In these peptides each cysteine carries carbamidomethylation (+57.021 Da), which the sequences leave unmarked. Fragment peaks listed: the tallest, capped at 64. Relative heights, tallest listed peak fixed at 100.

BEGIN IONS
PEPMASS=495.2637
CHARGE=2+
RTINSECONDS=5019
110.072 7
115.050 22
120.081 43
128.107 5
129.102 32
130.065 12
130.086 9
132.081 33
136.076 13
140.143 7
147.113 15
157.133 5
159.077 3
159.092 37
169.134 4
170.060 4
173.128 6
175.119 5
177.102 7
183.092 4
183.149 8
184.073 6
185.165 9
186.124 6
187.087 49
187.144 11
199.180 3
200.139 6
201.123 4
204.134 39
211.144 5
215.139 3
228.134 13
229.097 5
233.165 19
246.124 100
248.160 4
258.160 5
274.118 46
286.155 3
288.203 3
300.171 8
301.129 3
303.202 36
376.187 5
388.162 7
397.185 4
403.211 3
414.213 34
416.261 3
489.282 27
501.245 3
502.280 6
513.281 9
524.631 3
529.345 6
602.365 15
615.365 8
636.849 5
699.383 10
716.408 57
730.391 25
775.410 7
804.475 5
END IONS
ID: SWNLWVGK [99%]
Modified residues: none | Chemical formula: C48H68N12O11 | Precursor mass error: -0.2 ppm | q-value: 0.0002 | Precursor neutral mass: 988.513 Da
Labelled peaks:
  147.113 y1
  204.134 y2
  303.202 y3
  489.282 y4
  602.365 y5
  716.408 y6
  274.118 b2
  388.162 b3
  501.245 b4
  129.102 y1-H2O
  130.086 y1-NH3
  186.124 y2-H2O
  699.383 y6-NH3
  246.124 a2
  200.139 int(NL-CO)
  228.134 int(NL)
  258.160 int(WV-CO)
  286.155 int(WV)
  300.171 int(LW)
  301.129 int(WN)
  414.213 int(WNL)
  513.281 int(NLWV)
  159.092 imm. W

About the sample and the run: Organism(s): Phaffia rhodozyma. The sample: strain: CBS 6938; genotype: wild type; material: cells; time: 12 h culture; extract: K-ε-GG ubiquitin remnant peptide enrichment. Cleavage enzyme: trypsin. Instrument: Q Exactive HF-X; fragmentation: HCD.